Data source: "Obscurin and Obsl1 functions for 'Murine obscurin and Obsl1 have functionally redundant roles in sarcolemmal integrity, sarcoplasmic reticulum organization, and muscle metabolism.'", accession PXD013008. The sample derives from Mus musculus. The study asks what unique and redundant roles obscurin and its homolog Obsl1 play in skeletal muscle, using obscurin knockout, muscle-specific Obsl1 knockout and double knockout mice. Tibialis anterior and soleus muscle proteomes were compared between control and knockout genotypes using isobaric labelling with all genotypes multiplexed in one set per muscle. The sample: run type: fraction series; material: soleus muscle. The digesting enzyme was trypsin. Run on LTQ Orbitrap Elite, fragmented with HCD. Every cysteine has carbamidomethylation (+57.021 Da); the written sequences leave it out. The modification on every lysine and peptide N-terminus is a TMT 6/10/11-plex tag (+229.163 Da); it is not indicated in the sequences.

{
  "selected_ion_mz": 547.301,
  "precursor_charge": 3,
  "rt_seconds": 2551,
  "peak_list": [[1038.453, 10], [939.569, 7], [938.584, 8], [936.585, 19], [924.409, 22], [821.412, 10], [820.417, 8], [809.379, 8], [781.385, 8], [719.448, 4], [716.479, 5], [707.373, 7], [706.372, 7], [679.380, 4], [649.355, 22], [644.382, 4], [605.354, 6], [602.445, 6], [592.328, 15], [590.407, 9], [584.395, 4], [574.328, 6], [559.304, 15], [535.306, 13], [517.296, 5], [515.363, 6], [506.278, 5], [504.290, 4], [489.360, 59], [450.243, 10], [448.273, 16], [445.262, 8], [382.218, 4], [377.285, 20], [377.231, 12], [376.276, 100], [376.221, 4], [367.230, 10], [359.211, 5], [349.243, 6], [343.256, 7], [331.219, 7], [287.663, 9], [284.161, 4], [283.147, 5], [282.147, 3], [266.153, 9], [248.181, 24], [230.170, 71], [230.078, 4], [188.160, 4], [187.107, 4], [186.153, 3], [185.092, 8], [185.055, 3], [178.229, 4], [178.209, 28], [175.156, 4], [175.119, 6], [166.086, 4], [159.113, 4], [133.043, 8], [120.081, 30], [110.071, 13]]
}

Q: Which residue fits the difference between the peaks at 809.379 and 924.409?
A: Between the peaks lies a gap of 115.030, matching aspartate (D), for which the residue mass is 115.027.

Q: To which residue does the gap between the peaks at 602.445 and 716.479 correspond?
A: The gap equals 114.034 and corresponds to asparagine (N), which has a residue mass of 114.043.

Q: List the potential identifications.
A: FASGGCDNLIK (prob. 0.99)

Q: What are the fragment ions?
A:
m/z 376.276: y1+
m/z 489.360: y2+
m/z 602.445: y3+
m/z 716.479: y4+
m/z 448.273: b2+
m/z 535.306: b3+
m/z 592.328: b4+
m/z 649.355: b5+
m/z 809.379: b6+
m/z 924.409: b7+
m/z 1038.453: b8+
m/z 517.296: b3-H2O+
m/z 349.243: a1+
m/z 781.385: a6+
m/z 230.078: DN internal
m/z 120.081: Imm-F
m/z 133.043: Imm-C(cam)
m/z 230.170: whole tag